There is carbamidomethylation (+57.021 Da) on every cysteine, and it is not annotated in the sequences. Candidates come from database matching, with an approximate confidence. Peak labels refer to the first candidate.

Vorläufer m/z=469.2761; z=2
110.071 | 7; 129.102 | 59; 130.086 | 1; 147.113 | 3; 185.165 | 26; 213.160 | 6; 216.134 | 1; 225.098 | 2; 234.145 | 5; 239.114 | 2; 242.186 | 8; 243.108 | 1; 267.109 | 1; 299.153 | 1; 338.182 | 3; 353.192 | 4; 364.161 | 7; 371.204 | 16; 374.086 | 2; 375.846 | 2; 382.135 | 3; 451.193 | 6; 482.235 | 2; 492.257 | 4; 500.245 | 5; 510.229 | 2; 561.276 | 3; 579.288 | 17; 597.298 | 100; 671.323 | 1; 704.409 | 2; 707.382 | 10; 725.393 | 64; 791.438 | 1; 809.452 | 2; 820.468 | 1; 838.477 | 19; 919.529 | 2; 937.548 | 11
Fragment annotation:
147.113  y1 +K
234.145  y2 +S
371.204  y3 +H
500.245  y4 +E
597.298  y5 +P
299.153  y5++
725.393  y6 +K
838.477  y7 +L
213.160  b2 +VL
704.409  b6
791.438  b7 +S
129.102  y1-H2O
130.086  y1-NH3
216.134  y2-H2O
353.192  y3-H2O
482.235  y4-H2O
579.288  y5-H2O
707.382  y6-H2O
820.468  y7-H2O
185.165  a2
937.548  precursor
225.098  internal HS
239.114  internal EH-CO
242.186  internal LK
267.109  internal EH
364.161  internal PEH
451.193  internal PEHS
492.257  internal KPEH
110.071  imm H
First choice: VLKPEHSK (99%)
Modifications: none | Monoisotopic mass: 936.5393 Da | Precursor mass error: -1.7 ppm | Explained intensity: 95% | Cleavages seen: 7 of 7 | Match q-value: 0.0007 | Observed mass: 936.538 Da | Peptide ends: one end was not made by the enzyme

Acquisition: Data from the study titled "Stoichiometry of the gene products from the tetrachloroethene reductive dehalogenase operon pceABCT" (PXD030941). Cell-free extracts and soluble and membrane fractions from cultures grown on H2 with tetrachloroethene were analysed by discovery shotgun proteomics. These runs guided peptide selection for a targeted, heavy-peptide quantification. Proteolysis was carried out with trypsin. Acquisition instrument: Orbitrap Exploris 480.